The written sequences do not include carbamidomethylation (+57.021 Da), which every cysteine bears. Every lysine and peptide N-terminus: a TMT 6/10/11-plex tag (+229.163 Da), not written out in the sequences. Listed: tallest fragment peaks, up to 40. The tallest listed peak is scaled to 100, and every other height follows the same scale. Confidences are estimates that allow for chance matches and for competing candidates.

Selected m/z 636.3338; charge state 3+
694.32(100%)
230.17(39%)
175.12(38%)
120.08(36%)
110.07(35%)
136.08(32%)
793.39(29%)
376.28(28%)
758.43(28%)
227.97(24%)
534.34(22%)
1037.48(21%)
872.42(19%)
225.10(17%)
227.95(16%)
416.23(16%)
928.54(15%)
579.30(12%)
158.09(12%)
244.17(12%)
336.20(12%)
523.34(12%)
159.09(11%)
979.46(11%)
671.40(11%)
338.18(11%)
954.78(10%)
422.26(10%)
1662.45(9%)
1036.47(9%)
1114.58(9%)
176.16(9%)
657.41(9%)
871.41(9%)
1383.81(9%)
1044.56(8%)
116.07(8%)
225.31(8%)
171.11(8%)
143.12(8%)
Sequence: GEYDVADGISHLVFR (confidence 0.99)
Theoretical neutral mass: 1905.9788 Da
Source protein: AT10158p (mri, Q0E8K5)
Protein positions: 139-153
Measured neutral mass: 1905.980 Da
Residues whose order the peaks leave open: G1-E2, A6-D7, L12-F14
Ion assignments: 110.07: Imm-H | 120.08: Imm-F | 136.08: Imm-Y | 143.12: int VA-CO | 158.09: y1-NH3 | 171.11: int VA | 175.12: y1 | 225.10: int SH | 230.17: intact tag | 336.20: y5(2+) | 338.18: int ISH | 416.23: b2 | 534.34: y4 | 579.30: b3 | 671.40: y5 | 694.32: b4 | 758.43: y6 | 793.39: b5 | 928.54: y8 | 979.46: b7 | 1036.47: b8

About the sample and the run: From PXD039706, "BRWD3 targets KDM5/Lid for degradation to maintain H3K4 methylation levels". Sample organism: Drosophila melanogaster. The sample: material: embryos; time: 18-24 h after egg laying; extract: anti-HA immunoprecipitation; mixed conditions: BRWD3-HA IP and Oregon-R control IP, 3 replicates each. Protein cleavage by trypsin. Acquired on Orbitrap Fusion with HCD.